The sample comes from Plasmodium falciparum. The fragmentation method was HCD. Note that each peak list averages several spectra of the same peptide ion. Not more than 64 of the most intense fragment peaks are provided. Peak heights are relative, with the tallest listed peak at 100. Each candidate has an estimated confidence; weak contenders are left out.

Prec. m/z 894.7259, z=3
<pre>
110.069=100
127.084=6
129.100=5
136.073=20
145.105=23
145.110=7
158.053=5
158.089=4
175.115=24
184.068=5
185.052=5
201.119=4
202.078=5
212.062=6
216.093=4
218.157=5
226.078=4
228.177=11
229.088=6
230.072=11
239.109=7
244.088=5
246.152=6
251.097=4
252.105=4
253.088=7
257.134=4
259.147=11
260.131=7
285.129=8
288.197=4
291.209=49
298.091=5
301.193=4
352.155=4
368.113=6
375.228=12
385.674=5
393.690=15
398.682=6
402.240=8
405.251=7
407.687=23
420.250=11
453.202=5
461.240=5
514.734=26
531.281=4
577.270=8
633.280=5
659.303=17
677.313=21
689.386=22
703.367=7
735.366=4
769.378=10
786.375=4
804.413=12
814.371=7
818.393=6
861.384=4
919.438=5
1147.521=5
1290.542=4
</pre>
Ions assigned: 175.115 -> y1 +R, 288.197 -> y2 +I, 375.228 -> y3 +S, 689.386 -> y6 +SNI, 804.413 -> y7 +D, 919.438 -> y8 +D, 1147.521 -> y10 +NN, 246.152 -> b1 +[iTRAQ4plex]-T, 461.240 -> b3 +TN, 677.313 -> b5 +DT, 814.371 -> b6 +H, 407.687 -> b6²⁺, 514.734 -> b8²⁺ +VD, 158.089 -> y1-NH3, 659.303 -> b5-H2O, 398.682 -> b6-H2O²⁺, 218.157 -> a1, 786.375 -> a6, 184.068 -> internal SN-H2O, 201.119 -> internal IS, 202.078 -> internal SN, 216.093 -> internal TN, 229.088 -> internal NN, 230.072 -> internal ND, 239.109 -> internal TH, 352.155 -> internal HVD, 453.202 -> internal DTHV, 110.069 -> immonium H, 136.073 -> immonium Y, 145.105 -> cleaved tag
Match: [iTRAQ4plex]-TTNDTHVDYNDDNNDDSNISIR
Assignment confidence: 0.99
Chemical formula: C104[13C]3H164N33[15N]O47 | Calculated mass: 2681.1559 Da | Explained intensity: 61% | Bonds covered: 12 of 21 | Order taken from the database: T2-N3, D4-T5, V7-D8, Y9-D12, S17-I19